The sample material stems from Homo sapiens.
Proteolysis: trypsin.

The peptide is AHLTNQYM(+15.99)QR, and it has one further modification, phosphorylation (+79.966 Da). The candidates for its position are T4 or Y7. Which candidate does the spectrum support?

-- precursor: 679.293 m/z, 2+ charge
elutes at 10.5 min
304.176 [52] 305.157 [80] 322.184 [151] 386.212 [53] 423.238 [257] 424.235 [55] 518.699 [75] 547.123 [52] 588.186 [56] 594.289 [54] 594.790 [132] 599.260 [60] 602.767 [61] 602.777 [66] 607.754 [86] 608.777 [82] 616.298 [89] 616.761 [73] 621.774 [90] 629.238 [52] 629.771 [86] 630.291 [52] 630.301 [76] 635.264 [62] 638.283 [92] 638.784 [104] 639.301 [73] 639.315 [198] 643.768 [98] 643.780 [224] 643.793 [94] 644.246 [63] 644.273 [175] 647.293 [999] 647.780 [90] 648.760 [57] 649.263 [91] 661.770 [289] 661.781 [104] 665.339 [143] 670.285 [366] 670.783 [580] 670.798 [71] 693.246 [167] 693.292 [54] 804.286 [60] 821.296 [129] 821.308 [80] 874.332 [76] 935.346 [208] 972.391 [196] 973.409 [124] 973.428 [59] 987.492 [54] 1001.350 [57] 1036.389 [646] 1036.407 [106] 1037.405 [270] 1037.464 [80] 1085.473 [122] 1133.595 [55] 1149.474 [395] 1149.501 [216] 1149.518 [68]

Site: Y7. Peptide: AHLTNQY(+79.97)M(+15.99)QR. A fit to b(4) at 423.238, y(4) at 693.246 and y(6) at 935.346 is obtained with Y7 and not with T4.

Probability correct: 0.99
Annotation: y(4) (693.246); y(5) (821.296); y(6) (935.346); y(7) (1036.389); y(7)++ (518.699); y(8) (1149.474); y(9)++ (643.768); b(3) (322.184); b(4) (423.238); b(6) (665.339); y(3)-CH4SO (386.212); y(5)-NH3 (804.286); y(7)-CH4SO (972.391); y(8)-CH4SO (1085.473); y(9)-NH3++ (635.264); b(3)-H2O (304.176); b(8)-H2O (1037.405); precursor-H3PO4++ (630.301); precursor-CH4SO++ (647.293); precursor-H2O++ (670.285); precursor-NH3++ (670.783)